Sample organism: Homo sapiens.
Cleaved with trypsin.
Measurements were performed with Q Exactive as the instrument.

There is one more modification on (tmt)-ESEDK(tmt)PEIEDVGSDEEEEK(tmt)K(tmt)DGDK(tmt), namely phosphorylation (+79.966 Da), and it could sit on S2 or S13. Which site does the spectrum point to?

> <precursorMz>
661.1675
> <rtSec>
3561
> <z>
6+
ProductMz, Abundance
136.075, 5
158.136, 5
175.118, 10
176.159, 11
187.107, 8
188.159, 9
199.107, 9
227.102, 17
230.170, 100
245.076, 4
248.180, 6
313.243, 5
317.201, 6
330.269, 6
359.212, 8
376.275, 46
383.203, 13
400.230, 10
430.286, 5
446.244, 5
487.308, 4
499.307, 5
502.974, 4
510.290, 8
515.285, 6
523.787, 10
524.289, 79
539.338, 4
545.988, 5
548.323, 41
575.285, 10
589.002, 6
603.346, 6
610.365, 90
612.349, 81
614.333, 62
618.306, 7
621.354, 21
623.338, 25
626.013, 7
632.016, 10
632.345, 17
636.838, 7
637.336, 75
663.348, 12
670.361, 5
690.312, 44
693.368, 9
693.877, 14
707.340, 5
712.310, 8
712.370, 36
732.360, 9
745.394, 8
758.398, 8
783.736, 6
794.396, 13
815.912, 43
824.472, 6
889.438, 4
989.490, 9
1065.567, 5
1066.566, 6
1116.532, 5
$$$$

It is on S13, making the peptide (tmt)-ESEDK(tmt)PEIEDVGS(ph)DEEEEK(tmt)K(tmt)DGDK(tmt). It is S13, and not S2, that fits b5 2+ at 524.289, b7 2+ at 637.336 and b4 at 690.312.

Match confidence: 0.99
Peak labels:
376.275  y1
548.323  y3
663.348  y4
502.974  y7 3+
545.988  y8 3+
589.002  y9 3+
632.016  y10 3+
670.361  y11 3+
359.212  b1
446.244  b2
575.285  b3
690.312  b4
524.289  b5 2+
637.336  b7 2+
693.877  b8 2+
758.398  b9 2+
815.912  b10 2+
515.285  b5-H2O 2+
745.394  int EEEK(tmt)
230.170  intact tag
632.345  y10 3+ isotope